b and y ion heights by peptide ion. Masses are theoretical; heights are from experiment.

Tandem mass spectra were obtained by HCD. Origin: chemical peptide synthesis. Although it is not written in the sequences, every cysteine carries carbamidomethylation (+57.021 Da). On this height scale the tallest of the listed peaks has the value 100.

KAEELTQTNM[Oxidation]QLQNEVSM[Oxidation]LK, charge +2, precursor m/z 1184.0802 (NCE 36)
<pre>
147.113   34 = y1;
200.139   23 = b2;
260.197   47 = y2;
329.182   43 = b3;
407.232   59 = y3;
458.225   50 = b4;
494.264   100 = y4;
571.309   68 = b5;
593.333   28 = y5;
672.356   45 = b6;
722.375   18 = y6;
766.375   22 = b13++;
800.415   48 = b7;
836.418   31 = y7;
901.463   42 = b8;
964.477   21 = y8;
1015.505   17 = b9;
1077.561   18 = y9;
1290.599   16 = b11
</pre>

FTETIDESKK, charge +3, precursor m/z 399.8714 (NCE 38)
<pre>
147.113   57 = y1;
181.624   6 = y3++;
249.123   22 = b2;
275.208   45 = y2;
360.200   5 = y6++;
362.240   69 = y3;
479.214   10 = b4;
491.282   42 = y4;
606.309   100 = y5;
719.393   28 = y6;
820.441   40 = y7
</pre>

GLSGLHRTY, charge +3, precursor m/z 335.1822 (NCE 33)
<pre>
171.113   9 = b2;
182.081   11 = y1;
258.145   2 = b3;
283.129   5 = y2;
283.158   1 = b6++;
288.648   59 = y4++;
345.190   12 = y5++;
373.701   13 = y6++;
417.217   16 = y7++;
439.230   39 = y3;
576.289   100 = y4;
689.373   16 = y5;
746.394   11 = y6;
833.426   2 = y7
</pre>

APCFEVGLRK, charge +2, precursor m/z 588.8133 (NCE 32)
<pre>
147.113   10 = y1;
169.097   14 = b2;
303.214   4 = y2;
329.128   17 = b3;
416.298   2 = y3;
473.319   22 = y4;
476.196   3 = b4;
504.768   19 = y8++;
515.761   1 = b9++;
553.295   100 = y9++;
572.388   21 = y5;
605.239   4 = b5;
701.430   28 = y6;
704.307   2 = b6;
848.499   39 = y7;
1008.530   42 = y8;
1030.514   1 = b9;
1105.582   4 = y9
</pre>

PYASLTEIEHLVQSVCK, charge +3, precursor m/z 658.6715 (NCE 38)
<pre>
136.075   47 = Y immonium;
147.113   29 = y1;
261.123   65 = b2;
307.143   100 = y2;
332.160   22 = b3;
406.212   13 = y3;
419.193   9 = b4;
485.761   17 = y8++;
493.244   21 = y4;
550.282   8 = y9++;
571.280   8 = b10++;
621.302   19 = y5;
720.371   35 = y6;
721.869   12 = y12++;
778.411   8 = y13++;
833.455   23 = y7;
857.446   16 = y15++;
875.451   8 = b8;
970.514   44 = y8;
1004.494   6 = b9;
1099.556   19 = y9;
1212.641   10 = y10;
1442.731   10 = y12
</pre>

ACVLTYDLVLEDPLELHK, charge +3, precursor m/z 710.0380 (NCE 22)
<pre>
147.113   6 = y1;
232.075   86 = b2;
284.172   4 = y2;
331.143   48 = b3;
368.721   11 = y6++;
444.228   17 = b4;
526.298   5 = y4;
545.275   6 = b5;
547.298   7 = y9++;
596.832   4 = y10++;
710.888   63 = y12++;
736.435   20 = y6;
792.419   25 = y13++;
842.943   49 = y14++;
851.462   12 = y7;
899.485   100 = y15++;
936.450   5 = b8;
949.019   97 = y16++;
980.505   18 = y8;
991.501   6 = b17++;
1035.518   6 = b9;
1093.589   17 = y9;
1192.657   5 = y10
</pre>

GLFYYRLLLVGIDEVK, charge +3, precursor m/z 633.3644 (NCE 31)
<pre>
147.113   22 = y1;
171.113   20 = b2;
246.181   22 = y2;
318.181   9 = b3;
375.224   8 = y3;
380.216   4 = y7++;
490.251   17 = y4;
513.792   3 = b8++;
603.335   14 = y5;
627.893   5 = y11++;
660.356   94 = y6;
709.424   39 = y12++;
759.425   55 = y7;
790.956   78 = y13++;
800.409   8 = b6;
864.490   100 = y14++;
872.509   31 = y8;
913.493   21 = b7;
1026.577   30 = b8;
1139.661   26 = b9;
1238.730   4 = b10
</pre>

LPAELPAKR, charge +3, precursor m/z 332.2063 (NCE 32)
<pre>
175.119   32 = y1;
211.144   3 = b2;
236.156   18 = y4++;
282.181   2 = b3;
292.698   7 = y5++;
303.214   10 = y2;
357.219   5 = y6++;
374.251   22 = y3;
392.737   7 = y7++;
411.224   12 = b4;
441.264   3 = y8++;
471.304   100 = y4;
584.388   32 = y5;
713.430   29 = y6;
784.468   37 = y7
</pre>